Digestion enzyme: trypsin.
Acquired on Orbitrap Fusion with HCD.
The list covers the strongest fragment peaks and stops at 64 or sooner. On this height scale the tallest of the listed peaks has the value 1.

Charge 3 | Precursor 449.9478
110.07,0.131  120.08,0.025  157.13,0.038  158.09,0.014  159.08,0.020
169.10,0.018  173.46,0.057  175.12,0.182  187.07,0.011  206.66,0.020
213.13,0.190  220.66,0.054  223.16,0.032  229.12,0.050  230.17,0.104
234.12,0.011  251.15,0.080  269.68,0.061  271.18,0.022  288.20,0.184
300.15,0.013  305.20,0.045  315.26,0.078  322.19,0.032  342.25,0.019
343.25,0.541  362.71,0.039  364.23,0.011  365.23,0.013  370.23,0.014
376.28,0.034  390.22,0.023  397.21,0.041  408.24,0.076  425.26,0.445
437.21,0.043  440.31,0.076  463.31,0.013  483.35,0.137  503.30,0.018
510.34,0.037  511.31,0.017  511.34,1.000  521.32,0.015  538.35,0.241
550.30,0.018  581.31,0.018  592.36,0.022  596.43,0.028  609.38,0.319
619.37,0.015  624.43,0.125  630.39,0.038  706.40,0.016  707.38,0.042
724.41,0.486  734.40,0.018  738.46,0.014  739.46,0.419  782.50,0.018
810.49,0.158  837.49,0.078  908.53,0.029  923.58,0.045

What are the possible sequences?
(tmt)-LPALDALHLR
Probability correct: 0.99

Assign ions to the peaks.
511.34 b3
343.25 b1
724.41 y6
425.26 y3
739.46 b5
609.38 y5
538.35 y4
213.13 y3²⁺
288.20 y2
175.12 y1
810.49 b6
483.35 a3
110.07 immonium H
624.43 b4
230.17 whole tag
251.15 int(LH)
837.49 y7
315.26 a1
408.24 y3-NH3
440.31 b2
269.68 y4²⁺
229.12 int(LD)
305.20 y5²⁺
923.58 b7
437.21 int(DALH)
707.38 y6-NH3
397.21 int(PALD)
362.71 y6²⁺
322.19 int(ALH)
223.16 int(LH-CO)
908.53 y8
596.43 a4
592.36 y5-NH3
271.18 y2-NH3
159.08 int(DA-CO)
782.50 a6
169.10 int(PA)
503.30 y9²⁺
706.40 y6-H2O
521.32 y4-NH3
158.09 y1-NH3
300.15 int(ALD)
187.07 int(DA)
364.23 int(LHL)

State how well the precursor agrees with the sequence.
Theoretical m/z 449.9485; mass error -1.6 ppm.

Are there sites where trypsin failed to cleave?
Missed cleavages: none.